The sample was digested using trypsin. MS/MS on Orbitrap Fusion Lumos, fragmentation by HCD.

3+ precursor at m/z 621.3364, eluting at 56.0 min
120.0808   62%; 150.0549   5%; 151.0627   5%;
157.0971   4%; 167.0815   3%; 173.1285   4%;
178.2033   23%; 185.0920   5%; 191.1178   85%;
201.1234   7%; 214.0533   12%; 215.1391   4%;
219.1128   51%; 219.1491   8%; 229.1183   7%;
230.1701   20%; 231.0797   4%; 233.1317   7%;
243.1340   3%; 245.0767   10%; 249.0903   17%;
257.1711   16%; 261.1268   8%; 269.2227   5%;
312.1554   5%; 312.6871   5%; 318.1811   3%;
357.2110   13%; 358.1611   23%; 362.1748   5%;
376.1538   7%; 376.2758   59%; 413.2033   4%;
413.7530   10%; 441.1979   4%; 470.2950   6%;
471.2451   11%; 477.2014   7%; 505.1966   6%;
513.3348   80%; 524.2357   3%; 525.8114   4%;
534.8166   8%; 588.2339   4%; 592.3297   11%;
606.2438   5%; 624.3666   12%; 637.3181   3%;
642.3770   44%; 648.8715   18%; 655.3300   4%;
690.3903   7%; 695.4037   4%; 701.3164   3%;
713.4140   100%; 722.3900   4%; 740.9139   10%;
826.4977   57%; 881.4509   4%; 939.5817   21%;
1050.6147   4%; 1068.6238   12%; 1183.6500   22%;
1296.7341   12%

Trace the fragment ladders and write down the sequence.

The precursor ion at m/z 621.3364 carries charge 3+, so its neutral mass is 1860.987 Da.

The y ions, taken from the C-terminus, build up from water plus a proton (19.018):
y1 376.2758: +357.2580 = K(+229.16)
y2 513.3348: +137.0590 = H
y3 642.3770: +129.0422 = E
y4 713.4140: +71.0370 = A
y5 826.4977: +113.0837 = L/I
y6 939.5817: +113.0840 = L/I
y7 1068.6238: +129.0421 = E
y8 1183.6500: +115.0262 = D
y9 1296.7341: +113.0841 = L/I
Delta mass, final y ion to intact peptide (MH+): 565.26 = an unassigned stretch

Take a proton (1.007) as the start and read the b series from the N-terminus:
b2 219.1128: +218.1055 = a gap, perhaps A + F
b3 318.1811: +99.0683 = V

Joining the ladders at b 318.1811 and y 1296.7341: 248.09 = a gap, perhaps M(+15.99) + T

Combined: <218.1055>V<248.09>LDELLAEHK[+229.1629]. These steps give only the mass of each gap. L stands for leucine or isoleucine, which have the same mass.

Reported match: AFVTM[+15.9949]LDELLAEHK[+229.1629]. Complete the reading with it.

- AF: calculated 218.106, observed 218.1055
- TM[+15.9949]: calculated 248.083, observed 248.09
Calculated mass 1860.986 Da; observed 1860.987 Da.

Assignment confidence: confident
Fragment assignments: 713.41 -> y4, 191.12 -> a2, 513.33 -> y2, 120.08 -> immonium F, 376.28 -> y1, 826.50 -> y5, 219.11 -> b2, 642.38 -> y3, 358.16 -> LDE internal, 1183.65 -> y8, 939.58 -> y6, 230.17 -> cleaved tag, 648.87 -> y9^2, 249.09 -> TM[+15.9949] internal, 257.17 -> y2^2, 357.21 -> y4^2, 1068.62 -> y7, 1296.73 -> y9, 624.37 -> y3-H2O, 471.25 -> LDEL internal, 592.33 -> y8^2, 245.08 -> DE internal, 413.75 -> y5^2, 534.82 -> y7^2, 261.13 -> M[+15.9949]L internal, 233.13 -> M[+15.9949]L-CO internal, 229.12 -> LD internal, 376.15 -> M[+15.9949]LD internal, 201.12 -> VT internal, 690.39 -> y10-CH4SO^2, 477.20 -> TM[+15.9949]LD internal, 470.30 -> y6^2, 505.20 -> M[+15.9949]LDE internal, 362.17 -> TM[+15.9949]L internal, 312.69 -> y3-H2O^2, 173.13 -> VT-CO internal, 1050.61 -> y7-H2O, 695.40 -> y4-H2O, 525.81 -> y7-H2O^2, 722.39 -> y10^2, 231.08 -> TM[+15.9949]-H2O internal, 215.14 -> EL-CO internal, 318.18 -> b3, 243.13 -> EL internal